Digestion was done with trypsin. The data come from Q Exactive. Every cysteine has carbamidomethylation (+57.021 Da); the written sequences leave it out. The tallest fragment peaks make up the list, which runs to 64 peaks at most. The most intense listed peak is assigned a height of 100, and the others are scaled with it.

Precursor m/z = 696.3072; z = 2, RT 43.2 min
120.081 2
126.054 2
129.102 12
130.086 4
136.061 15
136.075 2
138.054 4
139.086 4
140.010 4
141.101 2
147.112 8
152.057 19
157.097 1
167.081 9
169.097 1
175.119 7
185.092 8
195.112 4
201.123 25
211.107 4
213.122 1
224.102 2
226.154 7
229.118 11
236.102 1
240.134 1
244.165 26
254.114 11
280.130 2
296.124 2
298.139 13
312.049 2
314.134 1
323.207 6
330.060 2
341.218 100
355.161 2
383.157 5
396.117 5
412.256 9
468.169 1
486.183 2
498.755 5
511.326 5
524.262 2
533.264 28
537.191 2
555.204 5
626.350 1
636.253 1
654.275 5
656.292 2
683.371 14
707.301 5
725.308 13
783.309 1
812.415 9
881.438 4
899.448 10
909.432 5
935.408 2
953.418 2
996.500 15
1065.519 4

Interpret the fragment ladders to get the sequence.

Precursor m/z 696.3072, charge 2+, neutral mass 1390.600 Da.

Here is the y series, read from the C-terminus and starting from water plus a proton (19.018):
y1 147.112: +128.094 = K
y2 244.165: +97.053 = P
y3 341.218: +97.053 = P
y4 412.256: +71.038 = A
y5 511.326: +99.070 = V
y6 626.350: +115.024 = D
y7 683.371: +57.021 = G
y8 812.415: +129.044 = E
y9 899.448: +87.033 = S
y10 996.500: +97.052 = P
MH+ minus the last y ion: 395.11 = a gap (residues unknown)

b series (read from the N-terminus; start 1.007, a proton):
b2 229.118: +228.111 = perhaps D + L/I, or E + V, or M + P (order unknown)
b3 396.117: +166.999 = S(+79.97)

These singly charged ions give only part of the sequence: <gap 228.111>S(+79.97)PSEGDVAPPK.

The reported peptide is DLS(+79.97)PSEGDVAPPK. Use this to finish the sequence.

The gap of 228.111 is DL, calculated 228.111.
Peptide mass: 1390.602 Da (calculated).

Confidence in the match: secure
Ion assignments: {"147.112": "y1 +K", "244.165": "y2 +P", "341.218": "y3 +P", "412.256": "y4 +A", "511.326": "y5 +V", "626.350": "y6 +D", "683.371": "y7 +G", "812.415": "y8 +E", "899.448": "y9 +S", "996.500": "y10 +P", "498.755": "y10^2+", "229.118": "b2 +DL", "396.117": "b3 +S(+79.97)", "129.102": "y1-H2O", "130.086": "y1-NH3", "226.154": "y2-H2O", "323.207": "y3-H2O", "881.438": "y9-H2O", "1065.519": "y11-H3PO4", "533.264": "y11-H3PO4^2+", "211.107": "b2-H2O", "298.139": "b3-H3PO4", "783.309": "b8-H3PO4", "953.418": "b10-H3PO4", "201.123": "a2", "141.101": "internal AP-CO", "157.097": "internal PS-CO", "167.081": "internal PS-H2O", "169.097": "internal AP", "185.092": "internal PS", "195.112": "internal PP", "296.124": "internal PSE-H2O", "314.134": "internal PSE", "486.183": "internal PSEGD"}